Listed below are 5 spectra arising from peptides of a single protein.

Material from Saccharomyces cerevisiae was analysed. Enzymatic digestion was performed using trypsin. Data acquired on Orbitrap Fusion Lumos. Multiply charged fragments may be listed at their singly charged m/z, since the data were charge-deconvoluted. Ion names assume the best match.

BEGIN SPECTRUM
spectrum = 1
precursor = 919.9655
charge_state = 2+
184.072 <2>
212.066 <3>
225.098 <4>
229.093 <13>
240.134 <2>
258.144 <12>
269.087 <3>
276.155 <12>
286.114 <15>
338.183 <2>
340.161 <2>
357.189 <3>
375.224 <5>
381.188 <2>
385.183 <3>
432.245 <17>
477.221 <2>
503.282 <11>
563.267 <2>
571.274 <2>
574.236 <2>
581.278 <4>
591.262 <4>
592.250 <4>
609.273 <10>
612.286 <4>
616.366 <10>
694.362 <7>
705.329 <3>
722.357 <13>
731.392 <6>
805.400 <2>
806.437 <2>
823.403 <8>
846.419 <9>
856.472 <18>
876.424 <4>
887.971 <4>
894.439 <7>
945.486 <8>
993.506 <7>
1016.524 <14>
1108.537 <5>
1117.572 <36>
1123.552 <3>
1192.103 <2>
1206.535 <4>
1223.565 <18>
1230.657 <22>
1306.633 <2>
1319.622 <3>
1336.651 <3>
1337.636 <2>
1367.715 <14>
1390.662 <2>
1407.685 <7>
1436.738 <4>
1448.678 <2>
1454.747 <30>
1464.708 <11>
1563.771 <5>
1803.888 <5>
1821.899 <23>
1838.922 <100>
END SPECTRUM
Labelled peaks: 276.155 -> y2+; 375.224 -> y3+; 432.245 -> y4+; 503.282 -> y5+; 616.366 -> y6+; 731.392 -> y7+; 846.419 -> y8+; 945.486 -> y9+; 1016.524 -> y10+; 1117.572 -> y11+; 1230.657 -> y12+; 1367.715 -> y13+; 1454.747 -> y14+; 229.093 -> b2+; 286.114 -> b3+; 385.183 -> b4+; 609.273 -> b6+; 722.357 -> b7+; 823.403 -> b8+; 894.439 -> b9+; 993.506 -> b10+; 1108.537 -> b11+; 1223.565 -> b12+; 612.286 -> b12++; 1336.651 -> b13+; 1407.685 -> b14+; 1464.708 -> b15+; 1563.771 -> b16+; 258.144 -> y2-H2O+; 1436.738 -> y14-H2O+; 212.066 -> b2-NH3+; 269.087 -> b3-NH3+; 591.262 -> b6-H2O+; 592.250 -> b6-NH3+; 705.329 -> b7-NH3+; 805.400 -> b8-H2O+; 876.424 -> b9-H2O+; 1206.535 -> b12-NH3+; 1319.622 -> b13-NH3+; 1390.662 -> b14-NH3+; 357.189 -> a4+; 581.278 -> a6+; 694.362 -> a7+; 1838.922 -> precursor+; 225.098 -> int. SH; 338.183 -> int. SHL; 381.188 -> int. GVSH
Potential peptides: {"NNGVSHLTAVDDLAGVEK": "almost certain, 99%"}

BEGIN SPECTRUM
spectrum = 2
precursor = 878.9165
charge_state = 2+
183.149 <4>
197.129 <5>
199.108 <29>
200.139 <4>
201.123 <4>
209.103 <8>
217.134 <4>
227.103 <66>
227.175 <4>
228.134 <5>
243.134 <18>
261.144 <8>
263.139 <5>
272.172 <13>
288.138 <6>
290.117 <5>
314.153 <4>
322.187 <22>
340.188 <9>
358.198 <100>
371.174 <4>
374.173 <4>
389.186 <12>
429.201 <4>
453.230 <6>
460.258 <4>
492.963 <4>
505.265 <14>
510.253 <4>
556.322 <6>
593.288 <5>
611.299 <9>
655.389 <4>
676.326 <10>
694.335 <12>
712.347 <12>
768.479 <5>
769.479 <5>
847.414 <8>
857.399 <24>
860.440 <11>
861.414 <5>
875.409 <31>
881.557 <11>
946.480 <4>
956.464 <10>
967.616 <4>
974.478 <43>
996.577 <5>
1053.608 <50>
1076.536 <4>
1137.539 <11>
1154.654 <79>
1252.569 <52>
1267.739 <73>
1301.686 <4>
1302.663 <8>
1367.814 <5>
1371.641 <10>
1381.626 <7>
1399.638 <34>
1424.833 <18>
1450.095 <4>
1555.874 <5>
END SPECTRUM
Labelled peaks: 261.144 -> y2+; 358.198 -> y3+; 505.265 -> y4+; 209.103 -> b2+; 322.187 -> b3+; 453.230 -> b4+; 510.253 -> b5+; 611.299 -> b6+; 712.347 -> b7+; 875.409 -> b8+; 974.478 -> b9+; 1137.539 -> b10+; 1252.569 -> b11+; 1399.638 -> b12+; 243.134 -> y2-H2O+; 340.188 -> y3-H2O+; 593.288 -> b6-H2O+; 694.335 -> b7-H2O+; 857.399 -> b8-H2O+; 429.201 -> b8-H2O++; 956.464 -> b9-H2O+; 1381.626 -> b12-H2O+; 847.414 -> a8+; 946.480 -> a9+; 1371.641 -> a12+; 199.108 -> int. PE-CO; 227.103 -> int. PE; 263.139 -> int. YV; 290.117 -> int. MGT; 374.173 -> int. FPE
Potential peptides: {"AHLMGTTYVYDFPEL": "almost certain, 99%"}

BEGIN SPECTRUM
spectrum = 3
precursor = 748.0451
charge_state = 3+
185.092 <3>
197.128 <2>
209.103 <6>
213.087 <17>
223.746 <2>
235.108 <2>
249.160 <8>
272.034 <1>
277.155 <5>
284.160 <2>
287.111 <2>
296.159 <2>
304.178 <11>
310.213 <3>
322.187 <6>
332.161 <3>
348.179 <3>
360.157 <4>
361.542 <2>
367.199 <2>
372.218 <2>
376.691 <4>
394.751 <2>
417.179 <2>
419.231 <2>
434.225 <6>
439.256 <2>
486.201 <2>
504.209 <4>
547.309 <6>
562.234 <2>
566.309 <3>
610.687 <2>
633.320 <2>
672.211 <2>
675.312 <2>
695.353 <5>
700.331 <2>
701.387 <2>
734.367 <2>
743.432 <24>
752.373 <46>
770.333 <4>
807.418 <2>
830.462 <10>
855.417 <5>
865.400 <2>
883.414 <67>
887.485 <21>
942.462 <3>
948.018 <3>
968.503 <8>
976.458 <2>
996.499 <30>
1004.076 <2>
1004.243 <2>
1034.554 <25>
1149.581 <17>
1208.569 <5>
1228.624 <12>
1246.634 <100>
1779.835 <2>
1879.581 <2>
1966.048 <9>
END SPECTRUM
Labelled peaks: 434.225 -> y4+; 547.309 -> y5+; 743.432 -> y7+; 372.218 -> y7++; 830.462 -> y8+; 887.485 -> y9+; 1034.554 -> y10+; 1149.581 -> y11+; 1246.634 -> y12+; 209.103 -> b2+; 322.187 -> b3+; 566.309 -> b5+; 695.353 -> b6+; 348.179 -> b6++; 752.373 -> b7+; 376.691 -> b7++; 883.414 -> b8+; 996.499 -> b9+; 1208.569 -> b11+; 1228.624 -> y12-H2O+; 304.178 -> b3-H2O+; 734.367 -> b7-H2O+; 865.400 -> b8-H2O+; 855.417 -> a8+; 968.503 -> a9+; 185.092 -> int. SP; 197.128 -> int. PV; 213.087 -> int. PD; 284.160 -> int. SPV; 310.213 -> int. PVI; 360.157 -> int. PDF; 417.179 -> int. PDFG; 439.256 -> int. PVIE; 504.209 -> int. PDFGS; 562.234 -> int. PFEGM
Potential peptides: {"HALPFEGMLPDFGSPVIEGTK": "almost certain, 99%"}

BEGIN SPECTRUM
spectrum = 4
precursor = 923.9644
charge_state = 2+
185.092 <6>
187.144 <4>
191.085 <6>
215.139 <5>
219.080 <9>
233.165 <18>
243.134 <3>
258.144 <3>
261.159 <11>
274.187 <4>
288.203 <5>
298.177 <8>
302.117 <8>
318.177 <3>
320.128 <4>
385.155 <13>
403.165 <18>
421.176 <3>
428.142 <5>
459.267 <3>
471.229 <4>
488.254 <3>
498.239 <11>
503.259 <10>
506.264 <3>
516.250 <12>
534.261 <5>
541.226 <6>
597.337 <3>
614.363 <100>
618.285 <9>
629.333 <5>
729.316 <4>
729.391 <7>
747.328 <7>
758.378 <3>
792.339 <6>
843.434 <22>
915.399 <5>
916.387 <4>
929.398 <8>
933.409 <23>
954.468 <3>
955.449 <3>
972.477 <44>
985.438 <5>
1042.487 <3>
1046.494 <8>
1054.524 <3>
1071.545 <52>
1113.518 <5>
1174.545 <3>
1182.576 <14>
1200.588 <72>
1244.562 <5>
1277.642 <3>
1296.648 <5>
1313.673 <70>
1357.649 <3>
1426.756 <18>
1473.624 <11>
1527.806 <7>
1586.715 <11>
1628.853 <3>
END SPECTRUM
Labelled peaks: 288.203 -> y2+; 614.363 -> y5+; 729.391 -> y6+; 843.434 -> y7+; 972.477 -> y8+; 1071.545 -> y9+; 1200.588 -> y10+; 1313.673 -> y11+; 1426.756 -> y12+; 1527.806 -> y13+; 1628.853 -> y14+; 219.080 -> b2+; 320.128 -> b3+; 421.176 -> b4+; 534.261 -> b5+; 597.337 -> y5-NH3+; 954.468 -> y8-H2O+; 955.449 -> y8-NH3+; 1054.524 -> y9-NH3+; 1182.576 -> y10-H2O+; 1296.648 -> y11-NH3+; 302.117 -> b3-H2O+; 403.165 -> b4-H2O+; 516.250 -> b5-H2O+; 629.333 -> b6-H2O+; 758.378 -> b7-H2O+; 191.085 -> a2+; 506.264 -> a5+; 187.144 -> int. TL-CO; 215.139 -> int. TL; 243.134 -> int. LE
Potential peptides: {"SMTTLLEVENDPTQLR": "almost certain, 99%"}

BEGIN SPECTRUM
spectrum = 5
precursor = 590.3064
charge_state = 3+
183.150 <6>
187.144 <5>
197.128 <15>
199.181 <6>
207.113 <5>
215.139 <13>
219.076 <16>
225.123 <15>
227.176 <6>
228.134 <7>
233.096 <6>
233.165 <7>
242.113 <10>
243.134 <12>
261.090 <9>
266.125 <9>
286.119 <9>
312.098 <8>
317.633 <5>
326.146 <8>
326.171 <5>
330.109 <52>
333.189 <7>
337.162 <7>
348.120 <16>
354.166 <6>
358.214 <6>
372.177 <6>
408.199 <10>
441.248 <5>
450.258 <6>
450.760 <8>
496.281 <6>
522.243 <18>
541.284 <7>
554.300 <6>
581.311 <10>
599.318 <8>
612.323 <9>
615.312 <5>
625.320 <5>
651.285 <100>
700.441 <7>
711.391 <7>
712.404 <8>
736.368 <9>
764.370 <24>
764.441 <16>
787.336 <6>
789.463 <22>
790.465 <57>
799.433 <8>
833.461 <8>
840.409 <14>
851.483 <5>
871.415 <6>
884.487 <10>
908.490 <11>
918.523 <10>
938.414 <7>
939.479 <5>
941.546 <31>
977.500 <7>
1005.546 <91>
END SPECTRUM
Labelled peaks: 554.300 -> y4+; 764.441 -> y6+; 908.490 -> y8+; 1005.546 -> y9+; 266.125 -> b2+; 337.162 -> b3+; 408.199 -> b4+; 522.243 -> b5+; 651.285 -> b6+; 326.146 -> b6++; 764.370 -> b7+; 700.441 -> y6-CH4SO+; 833.461 -> y7-H2O+; 941.546 -> y9-CH4SO+; 317.633 -> b6-NH3++; 242.113 -> int. PGS; 358.214 -> int. PIF; 599.318 -> int. PGSPIF
Potential peptides: {"HQAANEIPGSPIFIM(ox)K": "almost certain, 99%"}

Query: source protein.
Acetyl-CoA carboxylase (ACC1, Q00955).